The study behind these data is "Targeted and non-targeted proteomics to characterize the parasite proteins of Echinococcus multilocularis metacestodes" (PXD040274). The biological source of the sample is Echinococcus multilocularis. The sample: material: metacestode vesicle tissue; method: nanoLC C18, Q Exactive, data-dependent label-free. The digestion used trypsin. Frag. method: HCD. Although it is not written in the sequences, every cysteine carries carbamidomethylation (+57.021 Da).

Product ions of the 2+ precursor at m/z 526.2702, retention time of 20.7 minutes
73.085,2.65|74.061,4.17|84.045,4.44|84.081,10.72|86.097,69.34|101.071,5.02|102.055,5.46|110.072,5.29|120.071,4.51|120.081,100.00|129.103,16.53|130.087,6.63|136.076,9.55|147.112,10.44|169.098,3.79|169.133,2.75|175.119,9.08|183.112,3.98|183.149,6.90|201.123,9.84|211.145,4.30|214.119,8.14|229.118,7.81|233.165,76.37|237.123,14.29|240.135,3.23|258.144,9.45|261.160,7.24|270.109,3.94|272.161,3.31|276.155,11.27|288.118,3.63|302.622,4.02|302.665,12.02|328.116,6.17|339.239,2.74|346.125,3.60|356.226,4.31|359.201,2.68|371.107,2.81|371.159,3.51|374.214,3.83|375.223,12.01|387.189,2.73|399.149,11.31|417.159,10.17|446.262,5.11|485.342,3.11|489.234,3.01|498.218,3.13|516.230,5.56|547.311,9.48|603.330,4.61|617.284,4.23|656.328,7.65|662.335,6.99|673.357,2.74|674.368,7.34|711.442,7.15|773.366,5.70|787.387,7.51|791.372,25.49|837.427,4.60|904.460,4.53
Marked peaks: y1 at 147.11, y2 at 276.16, y3 at 375.22, y4 at 446.26, y5 at 547.31, y6 at 662.34, y7 at 791.37, y8 at 904.46, b2 at 261.16, y1-H2O at 129.10, y1-NH3 at 130.09, y2-H2O at 258.14, y7-H2O at 773.37, y7-H2O^2+ at 387.19, a2 at 233.17, internal-VE-CO at 201.12, internal-VE at 229.12, internal-DTA-H2O at 270.11, internal-TAV at 272.16, internal-DTA at 288.12, internal-EDT-H2O at 328.12, internal-EDT at 346.13, internal-EDTA at 417.16, imm T at 74.06, imm E-H2O at 84.05, imm K-NH3 at 84.08, imm L/I at 86.10, imm E at 102.06, imm F at 120.08
Call: FIEDTAVEK
Match confidence: very strong, 99%
Mods: none
Molecular formula: C47H74N10O17
Calculated mass: 1050.5233 Da
Precursor mass error: +2.4 ppm
Intensity explained: 70%
Cleavages seen: 8 of 8
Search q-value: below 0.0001
Precursor neutral mass: 1050.526 Da
Order not shown by the fragments: none